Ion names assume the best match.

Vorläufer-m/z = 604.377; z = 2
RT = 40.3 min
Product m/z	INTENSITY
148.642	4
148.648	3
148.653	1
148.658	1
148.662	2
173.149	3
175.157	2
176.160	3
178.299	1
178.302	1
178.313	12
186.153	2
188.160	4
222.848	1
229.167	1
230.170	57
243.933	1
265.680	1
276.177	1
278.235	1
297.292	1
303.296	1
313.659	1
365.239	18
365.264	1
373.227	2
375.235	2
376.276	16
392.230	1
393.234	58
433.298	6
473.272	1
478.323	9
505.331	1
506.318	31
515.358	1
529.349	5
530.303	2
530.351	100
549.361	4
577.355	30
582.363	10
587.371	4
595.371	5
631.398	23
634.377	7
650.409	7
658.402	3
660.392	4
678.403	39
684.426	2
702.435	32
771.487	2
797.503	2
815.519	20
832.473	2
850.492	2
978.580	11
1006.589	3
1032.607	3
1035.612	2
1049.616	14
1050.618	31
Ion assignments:
- cleaved tag, 230.170
- a1, 365.239
- y1, 376.276
- b1, 393.234
- y2, 433.298
- a2, 478.323
- b2, 506.318
- y3, 530.351
- a3, 549.361
- b3, 577.355
- parent-H2O 2+, 595.371
- y4, 631.398
- a4, 650.409
- b4-H2O, 660.392
- b4, 678.403
- y5-H2O, 684.426
- y5, 702.435
- y6-H2O, 797.503
- y6, 815.519
- b6, 832.473
Putative peptide: (tmt)-YIATPGK(tmt) (confident)
Theoretical neutral mass: 1206.7378 Da
Cleavages seen: 6 of 6
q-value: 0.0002
Source protein: Fructose-bisphosphate aldolase 5, cytosolic (FBA5, O65581)
Measured neutral mass: 1206.739 Da

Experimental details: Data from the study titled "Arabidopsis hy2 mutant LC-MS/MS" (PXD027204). The origin of the sample is Arabidopsis thaliana. The sample: strain: Col-4; material: seedlings; genotype: wild type; medium: half-strength Murashige and Skoog, 1% sucrose, agar; fraction: 5. The protease here was trypsin. Mass spectrometer: Orbitrap Fusion Lumos. Fragmentation method: HCD.